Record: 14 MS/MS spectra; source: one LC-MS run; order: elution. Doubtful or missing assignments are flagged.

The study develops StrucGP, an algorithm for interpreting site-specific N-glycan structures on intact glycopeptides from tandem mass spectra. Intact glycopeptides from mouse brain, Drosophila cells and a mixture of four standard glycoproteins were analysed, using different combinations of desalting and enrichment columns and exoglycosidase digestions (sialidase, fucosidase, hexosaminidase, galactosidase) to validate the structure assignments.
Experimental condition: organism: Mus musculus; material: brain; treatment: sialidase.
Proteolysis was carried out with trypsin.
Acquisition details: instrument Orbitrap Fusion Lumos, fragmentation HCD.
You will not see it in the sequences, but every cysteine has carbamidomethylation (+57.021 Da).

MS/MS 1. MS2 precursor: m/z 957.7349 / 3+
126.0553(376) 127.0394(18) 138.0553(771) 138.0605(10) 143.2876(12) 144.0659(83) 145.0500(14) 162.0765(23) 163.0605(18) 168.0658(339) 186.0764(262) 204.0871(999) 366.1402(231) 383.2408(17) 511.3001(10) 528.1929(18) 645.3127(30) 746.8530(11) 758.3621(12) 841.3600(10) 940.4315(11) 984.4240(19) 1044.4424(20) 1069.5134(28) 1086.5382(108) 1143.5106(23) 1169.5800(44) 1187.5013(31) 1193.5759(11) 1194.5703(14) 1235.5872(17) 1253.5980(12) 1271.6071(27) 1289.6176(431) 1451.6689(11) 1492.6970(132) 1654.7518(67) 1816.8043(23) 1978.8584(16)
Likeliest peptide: TLN(HexNAc4Hex6)CSGAHVK (0.90)
Elemental formula: C112H187N19O65S | Precursor mass error: +6.8 ppm | Intensity explained: 83% | Source protein: Disintegrin and metalloproteinase domain-containing protein 22 (Adam22, Q9R1V6) | Protein positions: 630-639 | Species: Mus musculus
Peak identities: 383.2408 y3 | 511.3001 y5 | 758.3621 y7 | 841.3600 b8 | 940.4315 b9 | 138.0553 HexNAc fragment oxonium | 144.0659 HexNAc fragment oxonium | 168.0658 HexNAc-2H2O oxonium | 186.0764 HexNAc-H2O oxonium | 204.0871 HexNAc oxonium | 366.1402 HexHexNAc oxonium | 528.1929 Hex2HexNAc oxonium | 645.3127 Y1^2+ | 746.8530 Y2^2+ | 1086.5382 Y0 | 1289.6176 Y1 | 1492.6970 Y2 | 1654.7518 Y3 | 1816.8043 Y4 | 1978.8584 Y5

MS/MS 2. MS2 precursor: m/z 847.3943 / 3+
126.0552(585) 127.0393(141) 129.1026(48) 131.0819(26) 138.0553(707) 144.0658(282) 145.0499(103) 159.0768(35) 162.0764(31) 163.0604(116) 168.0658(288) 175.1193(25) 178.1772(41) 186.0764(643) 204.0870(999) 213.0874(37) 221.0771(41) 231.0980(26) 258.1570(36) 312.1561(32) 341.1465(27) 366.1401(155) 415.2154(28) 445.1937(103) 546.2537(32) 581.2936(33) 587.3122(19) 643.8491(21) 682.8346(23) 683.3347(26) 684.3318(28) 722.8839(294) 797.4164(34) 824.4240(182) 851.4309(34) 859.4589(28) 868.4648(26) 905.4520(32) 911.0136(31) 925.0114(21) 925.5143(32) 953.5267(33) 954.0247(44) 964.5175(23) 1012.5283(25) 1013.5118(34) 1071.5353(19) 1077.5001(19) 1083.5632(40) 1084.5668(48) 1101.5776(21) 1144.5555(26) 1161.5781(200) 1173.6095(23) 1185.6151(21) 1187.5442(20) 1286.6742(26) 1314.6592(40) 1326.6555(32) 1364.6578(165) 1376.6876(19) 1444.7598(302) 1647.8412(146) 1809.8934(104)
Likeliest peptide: SAISSTHIAVTMAR and O-linked sugar of composition HexNAc3Hex3 (+1095.397 Da), position not fixed by the fragments (0.90)
Peak identities: 175.1193 y1 | 1173.6095 y11 | 587.3122 y11^2+ | 643.8491 y12^2+ | 159.0768 b2 | 684.3318 b7 | 797.4164 b8 | 131.0819 a2 | 138.0553 HexNAc fragment oxonium | 144.0658 HexNAc fragment oxonium | 168.0658 HexNAc-2H2O oxonium | 186.0764 HexNAc-H2O oxonium | 204.0870 HexNAc oxonium | 366.1401 HexHexNAc oxonium | 722.8839 Y0^2+ | 824.4240 Y1^2+ | 1444.7598 Y0 | 1647.8412 Y1

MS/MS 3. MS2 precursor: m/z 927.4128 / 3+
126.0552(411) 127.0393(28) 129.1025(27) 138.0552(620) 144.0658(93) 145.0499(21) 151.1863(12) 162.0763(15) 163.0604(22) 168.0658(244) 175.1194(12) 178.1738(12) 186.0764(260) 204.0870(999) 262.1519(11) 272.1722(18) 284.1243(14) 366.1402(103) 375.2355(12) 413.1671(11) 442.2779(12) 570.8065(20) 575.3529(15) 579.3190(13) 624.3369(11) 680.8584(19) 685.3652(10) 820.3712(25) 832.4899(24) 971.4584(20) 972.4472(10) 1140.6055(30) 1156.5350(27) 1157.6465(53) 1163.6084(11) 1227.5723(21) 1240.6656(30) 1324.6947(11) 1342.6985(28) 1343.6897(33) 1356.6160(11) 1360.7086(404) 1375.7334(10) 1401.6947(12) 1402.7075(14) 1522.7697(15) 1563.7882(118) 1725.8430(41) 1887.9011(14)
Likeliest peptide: NPN(HexNAc4Hex5)GTVTVISR (0.90)
Elemental formula: C110H186N20O62 | Precursor mass error: +5.4 ppm | Intensity explained: 75%
Peak identities: 175.1194 y1 | 262.1519 y2 | 375.2355 y3 | 575.3529 y5 | 832.4899 y8 | 138.0552 HexNAc fragment oxonium | 144.0658 HexNAc fragment oxonium | 168.0658 HexNAc-2H2O oxonium | 186.0764 HexNAc-H2O oxonium | 204.0870 HexNAc oxonium | 366.1402 HexHexNAc oxonium | 579.3190 Y0^2+ | 680.8584 Y1^2+ | 1360.7086 Y1 | 1563.7882 Y2 | 1725.8430 Y3 | 1887.9011 Y4

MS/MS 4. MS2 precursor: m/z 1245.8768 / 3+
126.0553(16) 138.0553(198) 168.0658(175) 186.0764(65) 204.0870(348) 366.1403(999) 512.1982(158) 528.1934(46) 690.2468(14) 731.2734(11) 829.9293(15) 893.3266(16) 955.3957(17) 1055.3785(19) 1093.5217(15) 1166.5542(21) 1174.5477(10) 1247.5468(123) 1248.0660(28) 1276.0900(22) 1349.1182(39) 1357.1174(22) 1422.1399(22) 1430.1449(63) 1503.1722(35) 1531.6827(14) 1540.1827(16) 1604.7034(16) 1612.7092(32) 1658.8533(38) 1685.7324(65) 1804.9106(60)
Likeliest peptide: not identified

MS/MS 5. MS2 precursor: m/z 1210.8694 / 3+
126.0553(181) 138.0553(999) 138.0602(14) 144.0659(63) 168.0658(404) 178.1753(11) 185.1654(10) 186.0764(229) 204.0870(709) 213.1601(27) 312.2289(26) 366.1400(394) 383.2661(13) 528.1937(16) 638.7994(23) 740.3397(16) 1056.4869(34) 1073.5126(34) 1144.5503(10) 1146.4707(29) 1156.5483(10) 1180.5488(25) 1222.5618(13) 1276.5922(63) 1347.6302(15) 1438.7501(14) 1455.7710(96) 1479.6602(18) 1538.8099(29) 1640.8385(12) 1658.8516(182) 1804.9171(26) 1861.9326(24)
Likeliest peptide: VLVAPPSEEANTTK, glycosylated (about 2175 Da of glycan, composition uncertain) (0.90)
Peak identities: 1073.5126 y10 | 1144.5503 y11 | 213.1601 b2 | 312.2289 b3 | 383.2661 b4 | 1056.4869 y10-NH3 | 185.1654 a2 | 138.0553 HexNAc fragment oxonium | 144.0659 HexNAc fragment oxonium | 168.0658 HexNAc-2H2O oxonium | 186.0764 HexNAc-H2O oxonium | 204.0870 HexNAc oxonium | 366.1400 HexHexNAc oxonium | 528.1937 Hex2HexNAc oxonium | 1455.7710 Y0 | 1658.8516 Y1 | 1804.9171 Y1+Fuc | 1861.9326 Y2

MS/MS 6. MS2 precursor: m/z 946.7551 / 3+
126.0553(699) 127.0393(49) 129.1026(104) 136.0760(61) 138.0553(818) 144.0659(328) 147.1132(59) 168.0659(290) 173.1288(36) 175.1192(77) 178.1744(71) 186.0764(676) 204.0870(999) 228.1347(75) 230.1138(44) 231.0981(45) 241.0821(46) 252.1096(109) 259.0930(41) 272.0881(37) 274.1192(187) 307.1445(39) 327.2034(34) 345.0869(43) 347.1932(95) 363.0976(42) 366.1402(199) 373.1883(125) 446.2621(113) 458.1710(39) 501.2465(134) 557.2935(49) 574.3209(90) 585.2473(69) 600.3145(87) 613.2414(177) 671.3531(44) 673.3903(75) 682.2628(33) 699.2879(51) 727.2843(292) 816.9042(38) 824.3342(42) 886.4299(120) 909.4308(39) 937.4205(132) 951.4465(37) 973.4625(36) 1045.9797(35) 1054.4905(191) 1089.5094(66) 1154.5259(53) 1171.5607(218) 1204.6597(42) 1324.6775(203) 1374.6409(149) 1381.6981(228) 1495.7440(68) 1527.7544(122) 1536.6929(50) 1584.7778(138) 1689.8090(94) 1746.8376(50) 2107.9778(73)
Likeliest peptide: DCSIHNPLPTSPPTGETER and O-linked sugar of composition HexNAc2Hex2 (+730.264 Da), position not fixed by the fragments (0.90)
Peak identities: 175.1192 y1 | 886.4299 y8 | 973.4625 y9 | 1171.5607 y11 | 1381.6981 y13 | 1495.7440 y14 | 816.9042 y15^2+ | 363.0976 b3 | 613.2414 b5 | 727.2843 b6 | 824.3342 b7 | 937.4205 b8 | 1154.5259 y11-NH3 | 345.0869 b3-H2O | 458.1710 b4-H2O | 585.2473 a5 | 699.2879 a6 | 909.4308 a8 | 138.0553 HexNAc fragment oxonium | 144.0659 HexNAc fragment oxonium | 168.0659 HexNAc-2H2O oxonium | 186.0764 HexNAc-H2O oxonium | 204.0870 HexNAc oxonium | 366.1402 HexHexNAc oxonium | 1054.4905 Y0^2+ | 2107.9778 Y0 | 231.0981 internal-ET | 252.1096 internal-HN

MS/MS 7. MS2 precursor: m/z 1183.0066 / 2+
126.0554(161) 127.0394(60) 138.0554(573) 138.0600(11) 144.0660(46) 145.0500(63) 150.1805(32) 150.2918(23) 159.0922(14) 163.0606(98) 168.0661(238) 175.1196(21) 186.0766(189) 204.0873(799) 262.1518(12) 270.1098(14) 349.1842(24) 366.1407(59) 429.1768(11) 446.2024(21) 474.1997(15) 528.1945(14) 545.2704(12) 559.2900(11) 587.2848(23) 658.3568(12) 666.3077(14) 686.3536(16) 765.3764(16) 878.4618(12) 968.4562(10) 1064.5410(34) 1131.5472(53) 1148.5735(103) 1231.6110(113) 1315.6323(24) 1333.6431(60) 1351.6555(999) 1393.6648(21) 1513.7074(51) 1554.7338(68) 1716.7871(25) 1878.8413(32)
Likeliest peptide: GTEWLVN(HexNAc2Hex5)SSR (0.90)
Elemental formula: C95H153N17O52 | Precursor mass error: +5.7 ppm | Intensity explained: 79%
Peak identities: 175.1196 y1 | 262.1518 y2 | 349.1842 y3 | 474.1997 b4 | 587.2848 b5 | 686.3536 b6 | 446.2024 y4-NH3 | 545.2704 y5-NH3 | 658.3568 y6-NH3 | 270.1098 b3-H2O | 559.2900 a5 | 138.0554 HexNAc fragment oxonium | 144.0660 HexNAc fragment oxonium | 168.0661 HexNAc-2H2O oxonium | 186.0766 HexNAc-H2O oxonium | 204.0873 HexNAc oxonium | 366.1407 HexHexNAc oxonium | 528.1945 Hex2HexNAc oxonium | 1148.5735 Y0 | 1351.6555 Y1 | 1554.7338 Y2 | 1716.7871 Y3 | 1878.8413 Y4 | 159.0922 imm(W)

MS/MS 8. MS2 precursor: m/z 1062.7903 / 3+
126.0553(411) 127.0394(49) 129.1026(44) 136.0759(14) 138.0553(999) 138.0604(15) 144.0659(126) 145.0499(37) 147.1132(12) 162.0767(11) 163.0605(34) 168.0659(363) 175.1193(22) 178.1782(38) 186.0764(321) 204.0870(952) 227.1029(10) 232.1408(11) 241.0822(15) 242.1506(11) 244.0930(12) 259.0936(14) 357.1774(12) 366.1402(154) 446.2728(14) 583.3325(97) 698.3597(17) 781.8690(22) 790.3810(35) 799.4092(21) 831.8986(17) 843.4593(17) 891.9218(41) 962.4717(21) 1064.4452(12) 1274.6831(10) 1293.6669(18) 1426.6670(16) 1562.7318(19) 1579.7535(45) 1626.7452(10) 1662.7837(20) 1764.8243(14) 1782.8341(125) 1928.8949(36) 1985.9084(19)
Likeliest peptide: IQDFN(HexNAc4Hex4Fuc1)YTDHTLGR (0.90)
Elemental formula: C131H204N24O67 | Precursor mass error: +6.2 ppm | Intensity explained: 80%
Peak identities: 175.1193 y1 | 232.1408 y2 | 446.2728 y4 | 583.3325 y5 | 698.3597 y6 | 799.4092 y7 | 962.4717 y8 | 242.1506 b2 | 357.1774 b3 | 138.0553 HexNAc fragment oxonium | 144.0659 HexNAc fragment oxonium | 168.0659 HexNAc-2H2O oxonium | 186.0764 HexNAc-H2O oxonium | 204.0870 HexNAc oxonium | 366.1402 HexHexNAc oxonium | 790.3810 Y0^2+ | 891.9218 Y1^2+ | 1579.7535 Y0 | 1782.8341 Y1 | 1928.8949 Y1+Fuc | 1985.9084 Y2 | 244.0930 internal-QD | 136.0759 imm(Y)

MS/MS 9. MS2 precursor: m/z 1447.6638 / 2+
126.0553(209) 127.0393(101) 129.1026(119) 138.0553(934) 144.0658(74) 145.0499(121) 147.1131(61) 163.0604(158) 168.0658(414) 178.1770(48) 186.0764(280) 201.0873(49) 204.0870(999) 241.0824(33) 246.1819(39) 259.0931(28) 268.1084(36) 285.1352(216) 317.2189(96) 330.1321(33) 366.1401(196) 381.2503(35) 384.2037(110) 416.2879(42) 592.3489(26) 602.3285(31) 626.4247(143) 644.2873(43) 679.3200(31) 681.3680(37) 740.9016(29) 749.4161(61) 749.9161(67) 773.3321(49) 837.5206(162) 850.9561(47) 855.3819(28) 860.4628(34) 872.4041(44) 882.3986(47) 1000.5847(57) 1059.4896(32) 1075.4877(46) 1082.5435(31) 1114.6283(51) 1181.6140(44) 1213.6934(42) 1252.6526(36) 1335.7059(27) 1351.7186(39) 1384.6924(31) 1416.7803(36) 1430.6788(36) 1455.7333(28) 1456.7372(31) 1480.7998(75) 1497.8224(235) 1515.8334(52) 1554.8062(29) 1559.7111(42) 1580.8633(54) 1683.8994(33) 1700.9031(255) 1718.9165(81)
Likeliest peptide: FHVN(HexNAc2Hex6)YTQPLVAVK (0.90)
Elemental formula: C124H196N20O58 | Precursor mass error: +4.4 ppm | Intensity explained: 66%
Peak identities: 147.1131 y1 | 246.1819 y2 | 317.2189 y3 | 416.2879 y4 | 626.4247 y6 | 285.1352 b2 | 384.2037 b3 | 129.1026 y1-H2O | 837.5206 y8-H2O | 1000.5847 y9-H2O | 1114.6283 y10-H2O | 1213.6934 y11-H2O | 644.2873 b5-NH3 | 872.4041 b7-H2O | 1082.5435 b9-H2O | 1181.6140 b10-H2O | 1252.6526 b11-H2O | 1351.7186 b12-H2O | 138.0553 HexNAc fragment oxonium | 144.0658 HexNAc fragment oxonium | 168.0658 HexNAc-2H2O oxonium | 186.0764 HexNAc-H2O oxonium | 204.0870 HexNAc oxonium | 366.1401 HexHexNAc oxonium | 1515.8334 Y0 | 1718.9165 Y1 | 381.2503 internal-PLVA

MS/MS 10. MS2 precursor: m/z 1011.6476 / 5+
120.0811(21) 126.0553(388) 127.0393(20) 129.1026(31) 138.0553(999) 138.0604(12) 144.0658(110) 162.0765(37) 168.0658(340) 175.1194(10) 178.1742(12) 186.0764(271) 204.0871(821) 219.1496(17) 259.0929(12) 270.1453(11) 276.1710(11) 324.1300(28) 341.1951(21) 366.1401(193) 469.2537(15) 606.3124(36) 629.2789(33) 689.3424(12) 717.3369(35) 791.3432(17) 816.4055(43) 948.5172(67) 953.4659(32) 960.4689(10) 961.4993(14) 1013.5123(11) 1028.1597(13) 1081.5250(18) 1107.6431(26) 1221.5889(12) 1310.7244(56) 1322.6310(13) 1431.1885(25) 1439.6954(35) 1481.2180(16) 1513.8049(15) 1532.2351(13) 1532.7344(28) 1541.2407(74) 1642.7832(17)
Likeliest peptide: VFFGEHVHGATINFTMENQIHQHGK, glycosylated (about 2175 Da of glycan, composition uncertain), taking the precursor as the M+1 isotope peak (0.90)
Peak identities: 341.1951 y3 | 469.2537 y4 | 606.3124 y5 | 961.4993 y8 | 1221.5889 y10 | 1322.6310 y11 | 717.3369 b6 | 816.4055 b7 | 953.4659 b8 | 1081.5250 b10 | 129.1026 y1-H2O | 219.1496 a2 | 689.3424 a6 | 138.0553 HexNAc fragment oxonium | 144.0658 HexNAc fragment oxonium | 168.0658 HexNAc-2H2O oxonium | 186.0764 HexNAc-H2O oxonium | 204.0871 HexNAc oxonium | 366.1401 HexHexNAc oxonium | 1439.6954 Y0^2+ | 1541.2407 Y1^2+ | 1642.7832 Y2^2+ | 324.1300 internal-GEH | 120.0811 imm(F)

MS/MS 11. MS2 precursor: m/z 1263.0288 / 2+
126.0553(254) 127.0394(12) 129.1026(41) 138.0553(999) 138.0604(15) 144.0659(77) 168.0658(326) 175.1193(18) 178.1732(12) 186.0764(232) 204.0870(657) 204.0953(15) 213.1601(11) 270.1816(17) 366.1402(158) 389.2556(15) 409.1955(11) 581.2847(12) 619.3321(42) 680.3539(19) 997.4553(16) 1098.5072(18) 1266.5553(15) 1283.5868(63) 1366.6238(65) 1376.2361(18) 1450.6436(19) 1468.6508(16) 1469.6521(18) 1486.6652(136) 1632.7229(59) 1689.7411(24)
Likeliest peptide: N(HexNAc3Hex3Fuc1)ATGMEVGWYR (0.90)
Elemental formula: C104H161N19O51S | Precursor mass error: +4.8 ppm | Intensity explained: 82%
Peak identities: 175.1193 y1 | 581.2847 y4 | 680.3539 y5 | 997.4553 y8 | 1098.5072 y9 | 138.0553 HexNAc fragment oxonium | 144.0659 HexNAc fragment oxonium | 168.0658 HexNAc-2H2O oxonium | 186.0764 HexNAc-H2O oxonium | 204.0870 HexNAc oxonium | 366.1402 HexHexNAc oxonium | 1283.5868 Y0 | 1486.6652 Y1 | 1632.7229 Y1+Fuc | 1689.7411 Y2

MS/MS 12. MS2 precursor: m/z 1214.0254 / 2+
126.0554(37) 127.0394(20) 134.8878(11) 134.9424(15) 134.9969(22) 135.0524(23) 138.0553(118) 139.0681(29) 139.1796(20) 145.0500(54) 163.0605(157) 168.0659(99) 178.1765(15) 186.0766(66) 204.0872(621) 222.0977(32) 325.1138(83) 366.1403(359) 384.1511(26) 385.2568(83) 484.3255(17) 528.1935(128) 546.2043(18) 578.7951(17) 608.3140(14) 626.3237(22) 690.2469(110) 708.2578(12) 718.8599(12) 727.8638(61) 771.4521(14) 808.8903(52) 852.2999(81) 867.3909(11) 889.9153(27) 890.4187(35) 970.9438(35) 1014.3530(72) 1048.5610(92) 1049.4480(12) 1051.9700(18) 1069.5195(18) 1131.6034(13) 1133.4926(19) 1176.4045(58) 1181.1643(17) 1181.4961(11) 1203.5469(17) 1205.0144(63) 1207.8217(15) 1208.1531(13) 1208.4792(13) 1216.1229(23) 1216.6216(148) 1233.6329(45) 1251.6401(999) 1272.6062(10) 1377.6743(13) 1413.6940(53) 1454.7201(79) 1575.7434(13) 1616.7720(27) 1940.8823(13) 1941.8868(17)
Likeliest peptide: N(HexNAc2Hex6)YTWVPIR (0.90)
Elemental formula: C102H159N15O52 | Precursor mass error: +4.3 ppm | Intensity explained: 67%
Peak identities: 385.2568 y3 | 484.3255 y4 | 771.4521 y6 | 138.0553 HexNAc fragment oxonium | 168.0659 HexNAc-2H2O oxonium | 186.0766 HexNAc-H2O oxonium | 204.0872 HexNAc oxonium | 366.1403 HexHexNAc oxonium | 528.1935 Hex2HexNAc oxonium | 626.3237 Y1^2+ | 727.8638 Y2^2+ | 808.8903 Y3^2+ | 889.9153 Y4^2+ | 970.9438 Y5^2+ | 1048.5610 Y0 | 1251.6401 Y1 | 1454.7201 Y2 | 1616.7720 Y3 | 1940.8823 Y5 | 890.4187 Y4^2+ 13C | 1941.8868 Y5 13C

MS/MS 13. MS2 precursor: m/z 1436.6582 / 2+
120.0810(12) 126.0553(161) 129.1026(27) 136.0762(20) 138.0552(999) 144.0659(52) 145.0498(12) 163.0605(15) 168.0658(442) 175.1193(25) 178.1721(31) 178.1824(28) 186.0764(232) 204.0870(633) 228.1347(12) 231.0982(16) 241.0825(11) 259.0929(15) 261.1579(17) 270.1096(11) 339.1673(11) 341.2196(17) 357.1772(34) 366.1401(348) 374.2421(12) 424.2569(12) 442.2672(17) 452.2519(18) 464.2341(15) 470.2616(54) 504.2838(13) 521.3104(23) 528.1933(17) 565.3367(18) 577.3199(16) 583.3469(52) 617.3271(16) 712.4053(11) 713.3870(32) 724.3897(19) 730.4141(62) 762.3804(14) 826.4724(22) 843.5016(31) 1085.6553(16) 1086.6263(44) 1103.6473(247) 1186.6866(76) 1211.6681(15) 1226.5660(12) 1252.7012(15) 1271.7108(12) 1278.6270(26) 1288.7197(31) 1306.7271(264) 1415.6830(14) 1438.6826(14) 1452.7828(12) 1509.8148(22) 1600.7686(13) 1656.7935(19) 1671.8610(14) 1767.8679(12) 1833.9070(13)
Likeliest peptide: ELNILFLNK with an N-glycan of about 1769 Da, composition not settled (0.90)
Peak identities: 261.1579 y2 | 374.2421 y3 | 521.3104 y4 | 357.1772 b3 | 470.2616 b4 | 583.3469 b5 | 730.4141 b6 | 843.5016 b7 | 129.1026 y1-H2O | 504.2838 y4-NH3 | 339.1673 b3-H2O | 452.2519 b4-H2O | 565.3367 b5-H2O | 712.4053 b6-H2O | 713.3870 b6-NH3 | 826.4724 b7-NH3 | 442.2672 a4 | 138.0552 HexNAc fragment oxonium | 144.0659 HexNAc fragment oxonium | 168.0658 HexNAc-2H2O oxonium | 186.0764 HexNAc-H2O oxonium | 204.0870 HexNAc oxonium | 366.1401 HexHexNAc oxonium | 528.1933 Hex2HexNAc oxonium | 1103.6473 Y0 | 1306.7271 Y1 | 1452.7828 Y1+Fuc | 1509.8148 Y2 | 1671.8610 Y3 | 1833.9070 Y4 | 228.1347 internal-LN | 341.2196 internal-LNI | 120.0810 imm(F)

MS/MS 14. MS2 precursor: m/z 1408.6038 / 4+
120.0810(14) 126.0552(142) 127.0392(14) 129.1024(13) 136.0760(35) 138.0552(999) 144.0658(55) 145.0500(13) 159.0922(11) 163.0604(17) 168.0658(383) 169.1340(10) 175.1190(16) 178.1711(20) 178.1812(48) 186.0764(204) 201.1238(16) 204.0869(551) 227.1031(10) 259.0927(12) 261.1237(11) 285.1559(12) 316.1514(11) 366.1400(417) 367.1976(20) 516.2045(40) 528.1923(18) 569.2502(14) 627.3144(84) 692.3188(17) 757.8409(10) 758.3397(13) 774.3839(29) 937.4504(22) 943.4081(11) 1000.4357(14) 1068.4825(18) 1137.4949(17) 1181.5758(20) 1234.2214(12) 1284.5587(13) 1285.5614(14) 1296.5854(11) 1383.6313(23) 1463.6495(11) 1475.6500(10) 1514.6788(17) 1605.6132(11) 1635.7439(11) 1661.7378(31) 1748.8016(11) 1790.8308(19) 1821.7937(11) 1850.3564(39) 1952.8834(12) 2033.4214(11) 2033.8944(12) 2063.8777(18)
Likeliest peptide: RDEDAENLGHFVMFPANGSIDLMYFPYYGK carrying about 2134 Da of N-glycan of unsettled composition, taking the precursor as the M+1 isotope peak (0.90)
Peak identities: 367.1976 y3 | 627.3144 y5 | 774.3839 y6 | 937.4504 y7 | 1068.4825 y8 | 1181.5758 y9 | 1296.5854 y10 | 516.2045 b4 | 943.4081 b8 | 1000.4357 b9 | 1137.4949 b10 | 569.2502 b10^2+ | 1284.5587 b11 | 1383.6313 b12 | 692.3188 b12^2+ | 1514.6788 b13 | 757.8409 b13^2+ | 1661.7378 b14 | 129.1024 y1-H2O | 1475.6500 b26-NH3^2+ | 138.0552 HexNAc fragment oxonium | 144.0658 HexNAc fragment oxonium | 168.0658 HexNAc-2H2O oxonium | 186.0764 HexNAc-H2O oxonium | 204.0869 HexNAc oxonium | 366.1400 HexHexNAc oxonium | 528.1923 Hex2HexNAc oxonium | 1463.6495 Y5^3+ | 1748.8016 Y0^2+ | 1850.3564 Y1^2+ | 201.1238 internal-SI | 261.1237 internal-PY | 285.1559 internal-NLG | 316.1514 internal-SID | 120.0810 imm(F) | 136.0760 imm(Y) | 758.3397 b13^2+ 13C | 1285.5614 b11 13C